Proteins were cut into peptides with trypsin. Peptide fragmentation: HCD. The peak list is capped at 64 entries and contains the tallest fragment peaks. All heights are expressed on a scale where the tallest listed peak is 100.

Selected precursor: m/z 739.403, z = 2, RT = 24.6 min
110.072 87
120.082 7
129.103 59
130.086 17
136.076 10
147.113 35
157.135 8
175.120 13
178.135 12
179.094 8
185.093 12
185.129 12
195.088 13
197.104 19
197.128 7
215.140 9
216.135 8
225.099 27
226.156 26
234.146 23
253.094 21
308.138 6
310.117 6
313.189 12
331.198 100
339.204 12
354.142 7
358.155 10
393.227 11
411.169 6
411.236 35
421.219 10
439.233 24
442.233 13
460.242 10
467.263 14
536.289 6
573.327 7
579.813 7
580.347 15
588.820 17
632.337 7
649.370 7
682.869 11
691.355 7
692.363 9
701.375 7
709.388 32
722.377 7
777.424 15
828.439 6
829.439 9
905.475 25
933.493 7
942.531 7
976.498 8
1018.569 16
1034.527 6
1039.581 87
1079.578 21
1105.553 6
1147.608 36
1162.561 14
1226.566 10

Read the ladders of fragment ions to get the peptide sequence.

For precursor m/z 739.403 and charge 2+: neutral mass 1476.791 Da.

Here is the y series, read from the C-terminus and starting from water plus a proton (19.018):
y1 147.113: +128.095 = K
y2 234.146: +87.033 = S
y3 331.198: +97.052 = P
y4 460.242: +129.044 = E
y5 573.327: +113.085 = L/I
y6 701.375: +128.048 = Q
y7 829.439: +128.064 = Q
y8 942.531: +113.092 = L/I
y9 1039.581: +97.050 = P
Final y -> MH+: 438.22 = residues left unassigned

Series: b; read from: N-terminus; start: a proton (1.007):
b2 215.140: +214.133 = a gap that could be L/I + T
b4 439.233: +224.093 = a gap that could be H + S
b5 536.289: +97.056 = P
b6 649.370: +113.081 = L/I
b7 777.424: +128.054 = Q
b8 905.475: +128.051 = Q
b9 1018.569: +113.094 = L/I
b10 1147.608: +129.039 = E
The last b ion falls 312.18 short of MH+ minus water, which corresponds to residues left unassigned

The steps fix (214.133 Da)(224.093 Da)PLQQLEPSK, where a mass stands for residues that they leave open. Any L could be I.

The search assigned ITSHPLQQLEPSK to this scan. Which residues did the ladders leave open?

214.133: IT, 214.132 by calculation
224.093: SH, 224.091 by calculation
The peptide's calculated mass is 1476.794 Da.

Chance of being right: 99%
Annotation: y3 at 331.20; immonium H at 110.07; y9 at 1039.58; y1-H2O at 129.10; b10 at 1147.61; y1 at 147.11; a4 at 411.24; int PLQQLE at 709.39; int SH at 225.10; b8 at 905.48; b4 at 439.23; y2 at 234.15; int SH-CO at 197.10; y1-NH3 at 130.09; y10²⁺ at 588.82; b9 at 1018.57; int PLQQL at 580.35; b7 at 777.42; int PLQQ at 467.26; y4-H2O at 442.23; int PS at 185.09; int PLQ at 339.20; y3-H2O at 313.19; y12²⁺ at 682.87; b4-H2O at 421.22; y4 at 460.24; b2 at 215.14; y7 at 829.44; y2-H2O at 216.14; y10-H2O²⁺ at 579.81; y5 at 573.33; b6 at 649.37; y11²⁺ at 632.34; y6 at 701.38; b2-H2O at 197.13; y8 at 942.53; b5 at 536.29